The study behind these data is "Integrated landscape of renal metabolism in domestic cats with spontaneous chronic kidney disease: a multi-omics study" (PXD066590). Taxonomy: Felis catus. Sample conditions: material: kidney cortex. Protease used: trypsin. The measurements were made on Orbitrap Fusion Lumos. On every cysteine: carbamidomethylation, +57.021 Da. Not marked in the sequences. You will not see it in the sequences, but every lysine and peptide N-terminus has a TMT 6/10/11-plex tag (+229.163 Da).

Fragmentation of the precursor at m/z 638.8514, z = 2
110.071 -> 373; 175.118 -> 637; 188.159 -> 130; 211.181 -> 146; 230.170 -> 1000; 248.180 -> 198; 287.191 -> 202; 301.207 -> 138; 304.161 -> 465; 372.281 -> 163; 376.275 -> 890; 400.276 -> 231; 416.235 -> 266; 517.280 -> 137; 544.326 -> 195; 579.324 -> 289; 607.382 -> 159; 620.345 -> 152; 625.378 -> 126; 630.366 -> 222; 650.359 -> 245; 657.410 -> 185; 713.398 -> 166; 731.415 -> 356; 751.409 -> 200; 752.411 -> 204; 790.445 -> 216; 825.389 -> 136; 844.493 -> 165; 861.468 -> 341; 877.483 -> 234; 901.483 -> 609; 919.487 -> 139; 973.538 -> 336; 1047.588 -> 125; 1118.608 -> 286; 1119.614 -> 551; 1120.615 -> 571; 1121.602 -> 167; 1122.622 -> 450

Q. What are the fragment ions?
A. y1 at 175.118, cleaved tag at 230.170, b1 at 301.207, y2 at 304.161, b2 at 416.235, b3 at 517.280, b4 at 630.366, b5-H2O at 713.398, b5 at 731.415, b6 at 844.493, y7 at 861.468, b7 at 973.538

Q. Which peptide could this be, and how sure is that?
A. ADTLTLEER
Estimated confidence: 99%
Alternatives: none
Likely co-fragmented peptide: GISGIEDK [z=2] - y1 at 376.275, b2 at 400.276, b4 at 544.326, y3 at 620.345, b5 at 657.410, y5 at 790.445, y6 at 877.483, b7 at 901.483